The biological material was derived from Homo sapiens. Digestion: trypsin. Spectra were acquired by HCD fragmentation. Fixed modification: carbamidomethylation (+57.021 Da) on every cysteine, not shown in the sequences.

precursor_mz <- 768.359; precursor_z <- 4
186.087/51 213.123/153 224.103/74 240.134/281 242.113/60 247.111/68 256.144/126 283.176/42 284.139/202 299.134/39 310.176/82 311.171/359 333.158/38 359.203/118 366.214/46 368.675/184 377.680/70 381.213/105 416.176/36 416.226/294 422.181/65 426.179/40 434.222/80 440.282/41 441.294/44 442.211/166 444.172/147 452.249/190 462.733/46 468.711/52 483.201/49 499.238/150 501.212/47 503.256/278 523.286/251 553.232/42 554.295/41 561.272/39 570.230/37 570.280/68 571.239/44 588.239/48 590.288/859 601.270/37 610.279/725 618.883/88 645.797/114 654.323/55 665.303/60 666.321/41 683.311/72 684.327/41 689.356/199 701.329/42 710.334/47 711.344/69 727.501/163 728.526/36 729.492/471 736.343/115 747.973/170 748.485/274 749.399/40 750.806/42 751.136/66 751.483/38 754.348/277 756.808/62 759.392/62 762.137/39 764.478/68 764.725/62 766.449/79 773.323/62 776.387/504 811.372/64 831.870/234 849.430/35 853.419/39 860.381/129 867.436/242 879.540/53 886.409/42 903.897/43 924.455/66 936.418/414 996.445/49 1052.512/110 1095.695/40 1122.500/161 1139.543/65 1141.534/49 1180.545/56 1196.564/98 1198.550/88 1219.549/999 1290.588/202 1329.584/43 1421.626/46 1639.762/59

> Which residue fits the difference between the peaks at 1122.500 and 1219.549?
A residue mass of 97.053, that of proline (P), matches the observed gap of 97.049.

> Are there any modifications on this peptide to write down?
Yes - acetylation on the N-terminus.

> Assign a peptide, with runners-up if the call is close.
(+42.01)-AVPAAAMGPSALGQSGPGSMAPWCSVSSGPSR 0.99

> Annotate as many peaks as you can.
359.20 y(3), 416.23 y(4), 503.26 y(5), 590.29 y(6), 689.36 y(7), 776.39 y(8), 936.42 y(9), 468.71 y(9)++, 1122.50 y(10), 1219.55 y(11), 610.28 y(11)++, 1290.59 y(12), 645.80 y(12)++, 1421.63 y(13), 831.87 y(16)++, 860.38 y(17)++, 903.90 y(18)++, 996.45 y(20)++, 1180.55 y(24)++, 213.12 b(2), 310.18 b(3), 381.21 b(4), 452.25 b(5), 523.29 b(6), 654.32 b(7), 711.34 b(8), 601.27 y(11)-H2O++, 186.09 internal GQ, 224.10 internal GPS-H2O, 240.13 internal PAA, 242.11 internal GPS, 256.14 internal PW-CO, 284.14 internal PW, 299.13 internal SGPG, 311.17 internal PAAA, 442.21 internal PAAAM, 444.17 internal PWC, 554.30 internal PSALGQ

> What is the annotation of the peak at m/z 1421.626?
That's y(13) at m/z 1421.626, in other words the last 13 residues (MAPWCSVSSGPSR), charge 1+.

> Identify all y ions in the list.
y3, y4, y5, y6, y7, y8, y9, y10, y11, y12, y13, y16, y17, y18, y20 and y24.

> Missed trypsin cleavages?
No, none.

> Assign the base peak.
m/z 1219.549 is due to y(11), that is, the last 11 residues (PWCSVSSGPSR), charge 1+.